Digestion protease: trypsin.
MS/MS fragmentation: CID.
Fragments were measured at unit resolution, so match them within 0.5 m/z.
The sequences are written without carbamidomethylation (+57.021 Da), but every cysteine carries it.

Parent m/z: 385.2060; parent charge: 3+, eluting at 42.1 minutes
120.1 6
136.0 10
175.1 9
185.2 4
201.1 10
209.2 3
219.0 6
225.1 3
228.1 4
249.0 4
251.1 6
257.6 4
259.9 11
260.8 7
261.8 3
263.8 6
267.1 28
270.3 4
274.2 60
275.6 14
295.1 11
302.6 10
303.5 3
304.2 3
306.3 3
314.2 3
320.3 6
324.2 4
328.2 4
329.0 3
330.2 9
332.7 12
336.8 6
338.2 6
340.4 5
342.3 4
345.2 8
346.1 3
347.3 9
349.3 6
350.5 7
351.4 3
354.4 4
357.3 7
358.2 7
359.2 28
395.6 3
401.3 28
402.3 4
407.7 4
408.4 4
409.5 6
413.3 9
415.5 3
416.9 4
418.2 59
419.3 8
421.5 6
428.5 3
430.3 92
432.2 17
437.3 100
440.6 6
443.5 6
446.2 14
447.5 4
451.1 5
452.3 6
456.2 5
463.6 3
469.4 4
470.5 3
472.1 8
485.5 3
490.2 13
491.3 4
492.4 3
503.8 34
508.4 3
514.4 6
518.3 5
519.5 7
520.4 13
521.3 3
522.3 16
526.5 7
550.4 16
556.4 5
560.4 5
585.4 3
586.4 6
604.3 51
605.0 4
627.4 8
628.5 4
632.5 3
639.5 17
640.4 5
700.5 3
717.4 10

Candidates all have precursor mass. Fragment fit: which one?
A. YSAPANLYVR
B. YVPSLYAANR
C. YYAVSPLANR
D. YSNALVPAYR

A

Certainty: very high
Peak identities:
Imm-Y: 136.0
y1: 175.1
b2: 251.1
y2: 274.2
b6++: 302.6
y5++: 332.7
b7++: 359.2
b4-H2O: 401.3
b4-H2O M+1: 402.3
y3: 437.3
b5 or b9++: 490.2
y4: 550.4
b6: 604.3
b7: 717.4